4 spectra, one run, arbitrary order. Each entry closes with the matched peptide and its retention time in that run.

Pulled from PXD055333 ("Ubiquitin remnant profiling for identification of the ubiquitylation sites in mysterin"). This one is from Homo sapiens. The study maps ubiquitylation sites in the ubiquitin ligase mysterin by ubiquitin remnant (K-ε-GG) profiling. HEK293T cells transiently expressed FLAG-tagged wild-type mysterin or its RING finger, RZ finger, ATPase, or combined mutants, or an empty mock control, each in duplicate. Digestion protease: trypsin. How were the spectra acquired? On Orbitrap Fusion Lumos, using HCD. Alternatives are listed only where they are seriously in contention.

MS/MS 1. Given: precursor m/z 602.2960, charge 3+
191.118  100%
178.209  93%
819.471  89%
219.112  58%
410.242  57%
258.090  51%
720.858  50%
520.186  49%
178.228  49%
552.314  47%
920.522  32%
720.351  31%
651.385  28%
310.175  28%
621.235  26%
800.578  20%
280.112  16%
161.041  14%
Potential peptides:
  AFFPC[+57.0215]FDTPAVK[+114.0429]YK [99%]
Fragment annotation:
310.175	y2+
552.314	y3+
651.385	y4+
819.471	y6+
410.242	y6++
920.522	y7+
720.351	y11++
219.112	b2+
191.118	a2+
258.090	internal PC[+57.0215]
520.186	internal PC[+57.0215]FD
621.235	internal PC[+57.0215]FDT
720.858	y11++ M+1
Recorded at 74.9 min

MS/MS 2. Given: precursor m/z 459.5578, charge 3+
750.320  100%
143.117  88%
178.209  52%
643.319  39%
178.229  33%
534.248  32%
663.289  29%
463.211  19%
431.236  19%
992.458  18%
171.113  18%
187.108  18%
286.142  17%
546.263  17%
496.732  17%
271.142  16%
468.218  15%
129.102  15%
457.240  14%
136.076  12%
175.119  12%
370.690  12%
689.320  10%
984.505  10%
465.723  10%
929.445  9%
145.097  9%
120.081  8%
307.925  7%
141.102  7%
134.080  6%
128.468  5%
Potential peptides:
  GLDVK[+114.0429]SEAC[+57.0215]QR [99%]
Fragment annotation:
175.119	y1+
463.211	y3+
534.248	y4+
663.289	y5+
750.320	y6+
992.458	y7+
496.732	y7++
546.263	y8++
171.113	b2+
286.142	b3+
143.117	a2+
457.240	internal DVK[+114.0429]
Recorded at 41.6 min

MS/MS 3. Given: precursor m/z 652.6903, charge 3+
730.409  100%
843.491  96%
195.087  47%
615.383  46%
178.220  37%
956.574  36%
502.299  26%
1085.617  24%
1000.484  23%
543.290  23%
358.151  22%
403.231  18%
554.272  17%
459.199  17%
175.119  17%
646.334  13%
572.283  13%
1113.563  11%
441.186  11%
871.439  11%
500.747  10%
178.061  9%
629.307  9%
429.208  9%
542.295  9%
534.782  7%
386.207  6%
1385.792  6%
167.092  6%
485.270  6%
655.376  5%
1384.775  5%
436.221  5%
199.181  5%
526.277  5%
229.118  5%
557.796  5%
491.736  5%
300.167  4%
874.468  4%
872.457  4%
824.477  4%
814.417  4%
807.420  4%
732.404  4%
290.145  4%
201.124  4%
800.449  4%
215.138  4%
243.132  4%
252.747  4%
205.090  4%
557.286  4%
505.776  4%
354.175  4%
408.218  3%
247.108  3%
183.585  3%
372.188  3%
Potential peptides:
  GHYTIGK[+114.0429]EIIDLVLDR [99%]
Fragment annotation:
175.119	y1+
290.145	y2+
403.231	y3+
502.299	y4+
615.383	y5+
730.409	y6+
843.491	y7+
956.574	y8+
1085.617	y9+
1384.775	y11+
195.087	b2+
358.151	b3+
459.199	b4+
572.283	b5+
629.307	b6+
871.439	b7+
436.221	b7++
1000.484	b8+
500.747	b8++
1113.563	b9+
557.286	b9++
386.207	y3-NH3+
485.270	y4-NH3+
655.376	y10-H2O++
441.186	b4-H2O+
554.272	b5-H2O+
491.736	b8-H2O++
167.092	a2+
201.124	internal ID-CO
215.138	internal TI
229.118	internal ID
243.132	internal EI
300.167	internal GK[+114.0429]
354.175	internal K[+114.0429]E-H2O
372.188	internal K[+114.0429]E
429.208	internal GK[+114.0429]E
542.295	internal IGK[+114.0429]E
Recorded at 92.1 min

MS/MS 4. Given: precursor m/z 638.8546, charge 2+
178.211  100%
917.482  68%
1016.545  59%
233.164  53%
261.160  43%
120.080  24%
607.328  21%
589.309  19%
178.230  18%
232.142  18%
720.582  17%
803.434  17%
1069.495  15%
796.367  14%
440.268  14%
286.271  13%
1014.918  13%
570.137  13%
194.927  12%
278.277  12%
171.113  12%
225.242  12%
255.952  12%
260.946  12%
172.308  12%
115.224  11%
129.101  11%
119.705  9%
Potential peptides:
  FIVNTLK[+114.0429]DGR [99%]
Fragment annotation:
232.142	y2+
589.309	y4+
803.434	y6+
917.482	y7+
1016.545	y8+
261.160	b2+
233.164	a2+
120.080	immonium F
Recorded at 52.7 min